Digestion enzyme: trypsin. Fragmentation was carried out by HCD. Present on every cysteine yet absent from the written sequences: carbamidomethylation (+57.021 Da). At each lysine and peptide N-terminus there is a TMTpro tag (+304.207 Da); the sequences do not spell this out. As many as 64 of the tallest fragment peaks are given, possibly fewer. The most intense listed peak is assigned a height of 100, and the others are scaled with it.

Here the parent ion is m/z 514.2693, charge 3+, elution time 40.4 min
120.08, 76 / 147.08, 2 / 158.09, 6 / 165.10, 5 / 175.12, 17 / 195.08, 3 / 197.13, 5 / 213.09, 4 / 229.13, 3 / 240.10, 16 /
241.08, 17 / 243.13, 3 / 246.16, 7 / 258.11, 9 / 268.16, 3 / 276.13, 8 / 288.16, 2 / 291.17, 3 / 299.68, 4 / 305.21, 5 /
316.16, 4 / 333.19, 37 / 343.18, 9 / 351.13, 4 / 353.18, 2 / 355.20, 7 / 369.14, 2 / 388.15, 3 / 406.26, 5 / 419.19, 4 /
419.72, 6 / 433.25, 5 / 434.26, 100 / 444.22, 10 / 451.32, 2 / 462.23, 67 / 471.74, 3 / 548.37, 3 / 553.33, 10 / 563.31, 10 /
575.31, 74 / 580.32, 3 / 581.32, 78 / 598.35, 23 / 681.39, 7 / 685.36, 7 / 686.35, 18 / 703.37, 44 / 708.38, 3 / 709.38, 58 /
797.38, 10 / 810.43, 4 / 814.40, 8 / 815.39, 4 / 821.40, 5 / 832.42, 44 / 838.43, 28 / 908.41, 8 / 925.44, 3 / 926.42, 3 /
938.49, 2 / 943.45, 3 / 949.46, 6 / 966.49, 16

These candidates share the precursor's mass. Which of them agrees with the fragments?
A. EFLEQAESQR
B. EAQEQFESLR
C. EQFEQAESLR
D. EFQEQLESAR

The answer is D. The b and y ions that match come to 3 for A, 2 for B, 9 for C and 13 for D.

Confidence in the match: very high
Fragment ions:
* 120.08 = F immonium
* 158.09 = y1-NH3
* 175.12 = y1
* 229.13 = y2-NH3
* 240.10 = internal-QE-H2O
* 243.13 = internal-LE
* 246.16 = y2
* 258.11 = internal-QE
* 276.13 = internal-FQ
* 288.16 = y5++
* 305.21 = cleaved tag
* 316.16 = y3-NH3
* 333.19 = y3
* 343.18 = y6-H2O++
* 406.26 = a1
* 434.26 = b1
* 444.22 = y4-H2O
* 462.23 = y4
* 471.74 = y8-H2O++
* 553.33 = a2
* 563.31 = b2-H2O
* 575.31 = y5
* 581.32 = b2
* 681.39 = a3
* 685.36 = y6-H2O
* 686.35 = y6-NH3
* 703.37 = y6
* 709.38 = b3
* 810.43 = a4
* 814.40 = y7-H2O
* 815.39 = y7-NH3
* 821.40 = b4-NH3
* 832.42 = y7
* 838.43 = b4
* 938.49 = a5
* 943.45 = y8-NH3
* 949.46 = b5-NH3
* 966.49 = b5